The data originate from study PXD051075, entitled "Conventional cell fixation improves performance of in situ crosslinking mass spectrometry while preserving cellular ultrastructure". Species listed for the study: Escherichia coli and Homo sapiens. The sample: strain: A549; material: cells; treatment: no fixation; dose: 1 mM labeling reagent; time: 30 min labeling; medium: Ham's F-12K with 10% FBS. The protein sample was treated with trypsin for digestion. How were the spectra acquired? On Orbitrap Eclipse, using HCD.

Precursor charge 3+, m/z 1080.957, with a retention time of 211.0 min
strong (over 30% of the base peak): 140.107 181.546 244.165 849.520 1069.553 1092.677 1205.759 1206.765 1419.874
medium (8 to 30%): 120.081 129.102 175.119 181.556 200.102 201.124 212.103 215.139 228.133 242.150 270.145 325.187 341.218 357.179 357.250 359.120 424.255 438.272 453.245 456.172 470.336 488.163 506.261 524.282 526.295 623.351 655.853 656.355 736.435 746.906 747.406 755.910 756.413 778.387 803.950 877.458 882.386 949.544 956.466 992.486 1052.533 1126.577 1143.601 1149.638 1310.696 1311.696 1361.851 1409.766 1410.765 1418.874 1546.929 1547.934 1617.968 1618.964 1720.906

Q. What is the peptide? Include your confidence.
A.
- NDEELNKLLGK(prop)VTIAQGGVLPNIQAVLLPK, high, 90%

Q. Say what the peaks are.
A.
y1-H2O	129.102
y2	244.165
int LPN	325.187
int GK(prop)V	341.218
int ELN	357.179
y3	357.250
b3	359.120
int VLPN	424.255
int LPNI	438.272
int PNIQ	453.245
y4	470.336
b4	488.163
int PNIQA	524.282
int PNIQAV	623.351
b11++	655.853
b11++ isotope	656.355
b13-H2O++	746.906
b13-H2O++ isotope	747.406
b13++	755.910
b13++ isotope	756.413
b8	956.466
b9-NH3	1052.533
b9	1069.553
y10	1092.677
b10	1126.577
y11	1205.759
y11 isotope	1206.765
b11	1310.696
b11 isotope	1311.696
y13	1361.851
b12	1409.766
b12 isotope	1410.765
y14	1418.874
y14 isotope	1419.874
y15	1546.929
y15 isotope	1547.934
y16	1617.968
y16 isotope	1618.964

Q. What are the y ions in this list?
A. y2, y3, y4, y10, y11, y13, y14, y15 and y16.

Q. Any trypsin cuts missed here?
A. Number missed: 1, directly after K7.